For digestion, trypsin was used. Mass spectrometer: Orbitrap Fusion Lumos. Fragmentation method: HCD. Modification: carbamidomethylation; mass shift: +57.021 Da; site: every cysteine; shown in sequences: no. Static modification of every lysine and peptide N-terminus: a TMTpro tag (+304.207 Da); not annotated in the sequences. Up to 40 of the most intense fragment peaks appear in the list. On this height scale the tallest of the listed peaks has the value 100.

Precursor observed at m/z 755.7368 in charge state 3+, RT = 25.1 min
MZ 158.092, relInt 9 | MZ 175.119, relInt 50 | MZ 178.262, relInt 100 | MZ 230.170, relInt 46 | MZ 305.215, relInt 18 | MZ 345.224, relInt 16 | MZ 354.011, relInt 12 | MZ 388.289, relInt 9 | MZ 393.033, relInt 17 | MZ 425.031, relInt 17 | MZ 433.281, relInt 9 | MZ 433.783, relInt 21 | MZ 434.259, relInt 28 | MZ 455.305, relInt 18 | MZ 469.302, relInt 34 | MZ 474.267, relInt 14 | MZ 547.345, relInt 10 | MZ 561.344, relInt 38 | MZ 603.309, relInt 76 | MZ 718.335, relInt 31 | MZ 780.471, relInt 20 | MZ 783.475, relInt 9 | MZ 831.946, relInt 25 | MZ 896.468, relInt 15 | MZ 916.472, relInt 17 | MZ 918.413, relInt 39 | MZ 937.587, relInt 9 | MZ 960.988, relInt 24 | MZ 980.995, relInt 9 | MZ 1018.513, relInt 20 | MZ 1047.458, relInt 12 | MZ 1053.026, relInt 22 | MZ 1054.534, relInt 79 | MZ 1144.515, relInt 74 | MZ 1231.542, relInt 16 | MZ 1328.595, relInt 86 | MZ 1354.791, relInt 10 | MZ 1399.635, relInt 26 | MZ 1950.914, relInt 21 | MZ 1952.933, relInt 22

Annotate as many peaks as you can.
ion	m/z
y12	1328.595
y5	603.309
y10	1144.515
y1	175.119
y8	918.413
b5 2+	561.344
b3 2+	469.302
y6	718.335
b1	434.259
y13	1399.635
b10 2+	831.946
b12 2+	960.988
b2 2+	433.783
cleaved tag	305.215
y14 2+	916.472
y11	1231.542
y3	345.224
b11 2+	896.468
y4	474.267
y9	1047.458
y1-NH3	158.092
b3	937.587

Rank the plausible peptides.
EKAPSPEAEDEEVAR 0.99

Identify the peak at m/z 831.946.
The annotation at m/z 831.946 is b10 2+, which stands for the first 10 residues (EKAPSPEAED), charge 2+.

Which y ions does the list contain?
y1, y3, y4, y5, y6, y8, y9, y10, y11, y12, y13 and y14.

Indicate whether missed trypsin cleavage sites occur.
The enzyme failed to cut after K2, giving a count of 1.